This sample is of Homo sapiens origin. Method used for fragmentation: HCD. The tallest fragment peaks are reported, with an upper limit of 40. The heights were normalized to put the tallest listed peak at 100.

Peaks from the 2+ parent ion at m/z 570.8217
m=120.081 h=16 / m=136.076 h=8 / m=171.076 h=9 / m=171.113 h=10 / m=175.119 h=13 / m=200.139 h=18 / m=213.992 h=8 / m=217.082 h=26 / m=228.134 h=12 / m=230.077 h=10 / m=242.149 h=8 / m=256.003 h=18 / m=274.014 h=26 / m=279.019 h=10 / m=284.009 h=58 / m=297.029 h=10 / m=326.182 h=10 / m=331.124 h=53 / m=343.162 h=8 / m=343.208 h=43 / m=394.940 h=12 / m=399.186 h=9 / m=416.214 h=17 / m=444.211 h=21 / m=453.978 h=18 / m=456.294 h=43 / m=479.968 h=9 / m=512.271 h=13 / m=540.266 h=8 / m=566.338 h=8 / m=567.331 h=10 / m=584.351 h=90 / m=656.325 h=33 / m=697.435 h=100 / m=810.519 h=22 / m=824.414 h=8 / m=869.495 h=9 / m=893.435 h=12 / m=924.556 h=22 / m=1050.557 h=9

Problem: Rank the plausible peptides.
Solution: TDNLLQLPAR 99%

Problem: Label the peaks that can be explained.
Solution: 175.119: y1+, 200.139: internal NL-CO, 217.082: b2+, 228.134: internal NL, 230.077: internal DN, 242.149: internal LQ, 326.182: y3-NH3+, 331.124: b3+, 343.162: internal DNL, 343.208: y3+, 416.214: a4+, 444.211: b4+, 456.294: y4+, 540.266: b5-NH3+, 584.351: y5+, 697.435: y6+, 810.519: y7+, 924.556: y8+

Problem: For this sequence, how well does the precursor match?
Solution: Compared with the calculated m/z (570.8222), the error amounts to -0.9 ppm.

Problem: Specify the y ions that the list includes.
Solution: y1, y3, y4, y5, y6, y7 and y8.